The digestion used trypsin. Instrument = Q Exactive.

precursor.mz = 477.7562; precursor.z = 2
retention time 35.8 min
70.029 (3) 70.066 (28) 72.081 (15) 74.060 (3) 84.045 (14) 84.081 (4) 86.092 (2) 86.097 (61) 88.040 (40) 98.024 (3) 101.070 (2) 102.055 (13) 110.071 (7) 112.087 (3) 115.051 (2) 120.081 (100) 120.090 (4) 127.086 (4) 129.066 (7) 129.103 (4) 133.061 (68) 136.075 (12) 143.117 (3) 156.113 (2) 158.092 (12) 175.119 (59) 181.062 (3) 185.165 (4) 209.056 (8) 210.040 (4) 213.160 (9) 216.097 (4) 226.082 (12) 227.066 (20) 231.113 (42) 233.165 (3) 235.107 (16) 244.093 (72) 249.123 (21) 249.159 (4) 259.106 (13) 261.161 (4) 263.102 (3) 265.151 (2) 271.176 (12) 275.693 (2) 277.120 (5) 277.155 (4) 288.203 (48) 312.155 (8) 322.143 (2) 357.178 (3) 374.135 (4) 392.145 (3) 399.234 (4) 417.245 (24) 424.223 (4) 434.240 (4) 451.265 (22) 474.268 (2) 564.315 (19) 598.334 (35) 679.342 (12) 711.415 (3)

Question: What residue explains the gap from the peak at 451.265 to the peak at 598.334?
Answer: The difference is 147.069, which corresponds to phenylalanine (F), residue mass 147.068.

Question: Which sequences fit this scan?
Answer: {"DQLFYLR": "very strong"}

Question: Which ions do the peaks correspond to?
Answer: y1+ (175.119); y2+ (288.203); y3+ (451.265); y4+ (598.334); y5+ (711.415); b2+ (244.093); b3+ (357.178); y1-NH3+ (158.092); y2-NH3+ (271.176); y3-NH3+ (434.240); b2-H2O+ (226.082); b2-NH3+ (227.066); a1+ (88.040); a2+ (216.097); internal-LF-CO (233.165); internal-YL-CO (249.159); internal-LF (261.161); internal-YL (277.155); internal-LFY (424.223); Imm-Q-NH3 (84.045); Imm-L/I (86.097); Imm-Q (101.070); Imm-R-NH3 (112.087); Imm-F (120.081); Imm-Y (136.075)

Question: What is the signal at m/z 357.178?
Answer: m/z 357.178: b3+, the first 3 residues (DQL), charge 1+.

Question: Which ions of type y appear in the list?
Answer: y1, y2, y3, y4 and y5.